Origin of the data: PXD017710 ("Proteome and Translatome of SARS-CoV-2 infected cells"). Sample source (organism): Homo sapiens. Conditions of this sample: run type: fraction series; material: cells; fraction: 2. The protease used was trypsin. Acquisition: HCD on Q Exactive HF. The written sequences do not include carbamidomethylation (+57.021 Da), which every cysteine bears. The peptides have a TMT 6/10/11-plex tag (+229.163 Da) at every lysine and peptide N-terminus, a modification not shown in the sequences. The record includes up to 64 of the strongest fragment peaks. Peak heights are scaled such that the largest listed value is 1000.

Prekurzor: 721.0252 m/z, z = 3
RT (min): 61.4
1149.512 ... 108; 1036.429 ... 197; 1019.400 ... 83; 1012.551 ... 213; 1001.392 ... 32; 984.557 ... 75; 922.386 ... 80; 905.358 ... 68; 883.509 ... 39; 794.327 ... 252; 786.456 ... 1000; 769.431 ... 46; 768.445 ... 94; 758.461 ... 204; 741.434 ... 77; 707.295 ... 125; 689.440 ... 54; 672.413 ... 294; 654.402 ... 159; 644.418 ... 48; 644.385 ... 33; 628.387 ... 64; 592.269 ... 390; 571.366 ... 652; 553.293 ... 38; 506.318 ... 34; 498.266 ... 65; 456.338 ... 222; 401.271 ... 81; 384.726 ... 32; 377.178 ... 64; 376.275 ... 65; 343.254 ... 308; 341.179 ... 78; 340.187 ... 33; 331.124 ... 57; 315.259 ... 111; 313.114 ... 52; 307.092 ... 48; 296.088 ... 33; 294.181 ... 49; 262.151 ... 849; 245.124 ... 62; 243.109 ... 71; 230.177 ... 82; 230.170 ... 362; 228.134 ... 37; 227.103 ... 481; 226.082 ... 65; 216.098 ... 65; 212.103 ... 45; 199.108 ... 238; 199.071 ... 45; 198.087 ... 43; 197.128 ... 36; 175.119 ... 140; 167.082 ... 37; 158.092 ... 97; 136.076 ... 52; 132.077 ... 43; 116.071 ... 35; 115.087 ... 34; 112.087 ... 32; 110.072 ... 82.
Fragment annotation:
ion	m/z
y1+	175.119
y2+	262.151
y3+	377.178
y5+	592.269
y6+	707.295
y7+	794.327
y8+	922.386
y9+	1036.429
y10+	1149.512
b1+	343.254
b2+	456.338
b3+	571.366
b4+	672.413
b5+	786.456
b6+	883.509
b7+	1012.551
y1-NH3+	158.092
y2-NH3+	245.124
y8-NH3+	905.358
y9-NH3+	1019.400
b4-H2O+	654.402
b5-H2O+	768.445
b5-NH3+	769.431
a1+	315.259
a4+	644.418
a5+	758.461
a7+	984.557
internal TN-H2O	198.087
internal PE-CO	199.108
internal NP	212.103
internal TN	216.098
internal PE	227.103
internal IN	228.134
internal NQ	243.109
internal DTN-H2O	313.114
internal DTN	331.124
internal PEI	340.187
Imm-R-NH3	112.087
intact tag	230.170
Leading candidate: LLDTNPEINQSDSQDSR (99%)
Mods: only the fixed ones
Calculated mass: 2160.0498 Da
Share of listed intensity explained: 85%
Bonds covered: 15 of 16
Protein match: E3 ubiquitin-protein ligase TRIP12 (TRIP12, Q14669)
Location: 1565-1581
Neutral mass: 2160.054 Da
Stretches of unproven order: S13-Q14